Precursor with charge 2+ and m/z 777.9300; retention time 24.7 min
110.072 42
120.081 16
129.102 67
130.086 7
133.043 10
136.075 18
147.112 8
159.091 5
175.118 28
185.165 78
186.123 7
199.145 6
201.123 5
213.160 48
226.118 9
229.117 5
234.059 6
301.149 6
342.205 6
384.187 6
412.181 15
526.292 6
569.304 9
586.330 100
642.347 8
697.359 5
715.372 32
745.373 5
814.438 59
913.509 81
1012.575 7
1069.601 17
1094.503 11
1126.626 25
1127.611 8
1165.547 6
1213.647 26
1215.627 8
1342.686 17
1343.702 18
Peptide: LVESGGVVVQ[Deamidated]PGGSLR (0.99)
Elemental formula: C67H115N19O23
Monoisotopic mass: 1553.8413 Da
Mass error: +2.7 ppm
Bonds covered: 10 of 15
Fragment matches:
- 175.118: y1
- 185.165: a2
- 199.145: int VV
- 201.123: int SL
- 213.160: b2
- 229.117: int VE
- 301.149: int SGGV
- 342.205: b3
- 526.292: y11-H2O++
- 569.304: y6-NH3
- 586.330: y6
- 642.347: b7
- 697.359: y7-H2O
- 715.372: y7
- 814.438: y8
- 913.509: y9
- 1012.575: y10
- 1069.601: y11
- 1126.626: y12
- 1213.647: y13
- 1342.686: y14

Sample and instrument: Sample organism: Homo sapiens. Conditions of this sample: material: lung tissue; clinical group: adjacent non-tumor lung; method: label-free LC-MS/MS, Q Exactive, basic reversed-phase fractionation; fraction: bRPLC fraction 02. The method of fragmentation was HCD.